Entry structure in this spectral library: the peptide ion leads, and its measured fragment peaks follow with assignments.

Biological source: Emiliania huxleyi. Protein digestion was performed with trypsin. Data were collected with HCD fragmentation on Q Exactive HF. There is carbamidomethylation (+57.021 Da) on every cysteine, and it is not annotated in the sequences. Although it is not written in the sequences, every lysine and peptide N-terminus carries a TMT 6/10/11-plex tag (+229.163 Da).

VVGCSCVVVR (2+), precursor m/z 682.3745
- (100.104,2)
- (110.072,6)
- (112.087,2) [imm(R-NH3)]
- (115.087,2)
- (116.071,4)
- (133.043,3) [imm(C(cam))]
- (142.098,3)
- (158.093,8) [y1-NH3]
- (171.149,3)
- (173.150,6)
- (175.119,30) [y1]
- (176.160,6)
- (186.153,8)
- (188.160,9)
- (229.167,4)
- (230.170,100) [cleaved tag]
- (248.181,5)
- (257.161,3) [y2-NH3]
- (273.212,3)
- (274.187,2) [y2]
- (301.244,21) [a1]
- (312.189,3)
- (323.183,4)
- (329.239,26) [b1]
- (331.218,6)
- (345.197,5)
- (359.213,12)
- (376.276,9)
- (379.209,3)
- (392.204,3)
- (400.312,2) [a2]
- (404.235,2)
- (428.307,8) [b2]
- (432.229,4)
- (472.297,2)
- (485.328,5) [b3]
- (487.307,2)
- (504.334,6)
- (531.298,3)
- (554.350,2)
- (573.308,4)
- (587.324,14)
- (630.365,2)
- (639.675,2)
- (645.359,5) [b4]
- (667.389,3)
- (700.407,3)
- (732.389,3) [b5]
- (759.408,2)
- (760.412,3)
- (771.444,2)
- (801.412,4)
- (864.426,3) [a6]
- (892.421,8) [b6]
- (900.485,3)
- (936.439,6) [y8]
- (963.495,2) [a7]
- (991.490,5) [b7]
- (1035.507,10) [y9]
- (1090.559,2) [b8]
- (1134.577,2)
- (1206.609,5)
- (1208.619,4)
- (1209.621,5)
Reliability: 99%

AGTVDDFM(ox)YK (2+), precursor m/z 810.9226
- (100.104,2)
- (120.081,4) [imm(F)]
- (136.076,3) [imm(Y)]
- (158.136,2)
- (173.150,7)
- (175.119,5)
- (175.156,2)
- (176.160,7)
- (186.153,9)
- (188.160,11)
- (229.167,5)
- (230.170,100) [cleaved tag]
- (247.197,2)
- (248.181,5)
- (273.213,28) [a1]
- (287.228,2)
- (301.207,18) [b1]
- (301.244,5)
- (317.203,2)
- (330.234,2) [a2]
- (331.219,1)
- (358.229,11) [b2]
- (359.213,2)
- (376.240,2)
- (376.276,25) [y1]
- (415.251,5)
- (431.282,11) [a3]
- (441.267,3) [b3-H2O]
- (459.277,16) [b3]
- (530.350,6) [a4]
- (539.340,13) [y2]
- (558.345,7) [b4]
- (622.376,8) [y3-CH4SO]
- (673.372,17) [b5]
- (769.445,13) [y4-CH4SO]
- (769.916,2)
- (778.922,15) [prec-CH4SO²⁺]
- (788.399,21) [b6]
- (884.472,8) [y5-CH4SO]
- (907.472,5) [a7]
- (935.469,6) [b7]
- (999.499,3) [y6-CH4SO]
- (1018.505,5) [b8-CH4SO]
- (1399.711,2)
- (1411.985,2)
Reliability: 99%

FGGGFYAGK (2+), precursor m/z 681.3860
- (100.104,1)
- (120.081,4) [imm(F)]
- (136.076,3) [imm(Y)]
- (156.123,1)
- (173.150,7)
- (175.157,2)
- (176.160,6)
- (186.153,9)
- (188.160,12)
- (229.167,4)
- (230.170,100) [cleaved tag]
- (248.181,2)
- (278.182,1)
- (329.239,1)
- (349.244,15) [a1]
- (376.276,14) [y1]
- (377.239,12) [b1]
- (398.691,2)
- (432.294,2)
- (433.298,22) [y2]
- (434.260,9) [b2]
- (463.287,2) [a3]
- (471.313,2)
- (491.281,5) [b3]
- (504.335,12) [y3]
- (520.309,1) [a4]
- (548.303,11) [b4]
- (663.424,1)
- (667.373,16) [a5]
- (667.401,6) [y4]
- (695.372,14) [b5]
- (699.425,1)
- (814.469,2) [y5]
- (830.442,6) [a6]
- (858.435,10) [b6]
- (871.488,1) [y6]
- (928.509,2) [y7]
- (929.472,6) [b7]
- (985.531,9) [y8]
- (1004.507,2)
- (1132.600,3)
- (1203.638,4)
- (1204.636,10)
- (1206.643,7)
- (1207.645,7)
Reliability: 99%